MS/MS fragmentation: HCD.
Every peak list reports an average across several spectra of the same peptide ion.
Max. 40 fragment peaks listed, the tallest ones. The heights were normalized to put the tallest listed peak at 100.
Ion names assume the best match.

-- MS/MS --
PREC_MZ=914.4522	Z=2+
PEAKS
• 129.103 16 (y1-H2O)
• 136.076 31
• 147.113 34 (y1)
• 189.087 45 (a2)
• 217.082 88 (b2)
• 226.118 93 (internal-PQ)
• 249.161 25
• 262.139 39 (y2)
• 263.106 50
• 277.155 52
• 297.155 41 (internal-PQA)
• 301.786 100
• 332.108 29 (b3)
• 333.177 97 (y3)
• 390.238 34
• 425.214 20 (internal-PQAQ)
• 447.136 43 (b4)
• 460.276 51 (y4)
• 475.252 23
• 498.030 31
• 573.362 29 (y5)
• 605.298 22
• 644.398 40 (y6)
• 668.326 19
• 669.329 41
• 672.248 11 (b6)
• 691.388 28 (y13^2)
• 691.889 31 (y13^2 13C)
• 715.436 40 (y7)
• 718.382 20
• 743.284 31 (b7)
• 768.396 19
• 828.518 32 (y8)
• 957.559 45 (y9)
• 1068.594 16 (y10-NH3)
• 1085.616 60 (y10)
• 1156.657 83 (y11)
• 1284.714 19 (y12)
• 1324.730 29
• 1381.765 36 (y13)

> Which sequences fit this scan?
SEDDPQAQELAALI[+14.0157]ADK
P(correct): 99%

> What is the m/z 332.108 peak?
Identity of m/z 332.108: b3 - the first 3 residues (SED), charge 1+.

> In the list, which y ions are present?
y1, y2, y3, y4, y5, y6, y7, y8, y9, y10, y11, y12 and y13.

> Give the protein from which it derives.
Mannitol-1-phosphate 5-dehydrogenase (mtlD, P09424), residues 336 to 352.

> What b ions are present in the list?
b2, b3, b4, b6 and b7.